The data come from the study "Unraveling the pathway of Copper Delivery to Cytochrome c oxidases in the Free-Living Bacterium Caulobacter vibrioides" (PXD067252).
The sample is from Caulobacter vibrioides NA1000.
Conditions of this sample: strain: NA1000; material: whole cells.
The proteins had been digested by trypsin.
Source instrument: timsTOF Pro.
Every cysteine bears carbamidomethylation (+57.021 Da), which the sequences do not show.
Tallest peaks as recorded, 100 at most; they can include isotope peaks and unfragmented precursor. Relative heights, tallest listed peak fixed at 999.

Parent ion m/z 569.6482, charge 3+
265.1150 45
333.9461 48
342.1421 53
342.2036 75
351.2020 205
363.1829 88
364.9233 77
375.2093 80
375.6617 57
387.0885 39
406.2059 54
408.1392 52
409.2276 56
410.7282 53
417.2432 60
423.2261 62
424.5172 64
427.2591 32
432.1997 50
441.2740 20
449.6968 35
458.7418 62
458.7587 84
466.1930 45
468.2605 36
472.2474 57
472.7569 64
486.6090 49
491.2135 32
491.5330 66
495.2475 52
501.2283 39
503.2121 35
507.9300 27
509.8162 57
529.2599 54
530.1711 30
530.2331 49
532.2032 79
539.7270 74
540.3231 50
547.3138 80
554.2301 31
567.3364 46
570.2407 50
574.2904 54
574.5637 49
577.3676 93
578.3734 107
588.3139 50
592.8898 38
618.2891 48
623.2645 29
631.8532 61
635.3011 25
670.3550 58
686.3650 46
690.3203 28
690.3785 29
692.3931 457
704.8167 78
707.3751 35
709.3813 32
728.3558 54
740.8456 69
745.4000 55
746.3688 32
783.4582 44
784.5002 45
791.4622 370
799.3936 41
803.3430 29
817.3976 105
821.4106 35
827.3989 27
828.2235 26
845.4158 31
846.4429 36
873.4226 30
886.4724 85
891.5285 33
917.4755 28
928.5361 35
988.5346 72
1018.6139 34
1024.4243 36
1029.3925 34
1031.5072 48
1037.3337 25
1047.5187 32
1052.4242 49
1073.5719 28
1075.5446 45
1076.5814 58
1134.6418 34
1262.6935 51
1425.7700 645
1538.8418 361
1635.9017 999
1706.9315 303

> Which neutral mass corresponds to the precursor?
From (m/z − 1.00728) × 3 we get 1705.923 Da.

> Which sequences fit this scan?
* APIYEDKVVDLIFGK, 0.99

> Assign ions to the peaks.
351.2020 (y3), 577.3676 (y5), 692.3931 (y6), 791.4622 (y7), 1018.6139 (y9), 509.8162 (y9^2+), 567.3364 (y10^2+), 1262.6935 (y11), 631.8532 (y11^2+), 1425.7700 (y12), 1538.8418 (y13), 1635.9017 (y14), 574.2904 (b5), 817.3976 (b7), 458.7418 (b8^2+), 799.3936 (b7-H2O), 670.3550 (b12-NH3^2+), 1706.9315 (precursor), 342.2036 (internal-DLI), 408.1392 (internal-YED), 746.3688 (internal-PIYEDK)

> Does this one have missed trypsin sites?
Yes: after K7 (1 in all).

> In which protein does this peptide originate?
Trigger factor (tig, B8GX17), residues 413 to 427.

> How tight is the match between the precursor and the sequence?
Taking 569.6503 as the calculated m/z, the error equals -3.7 ppm.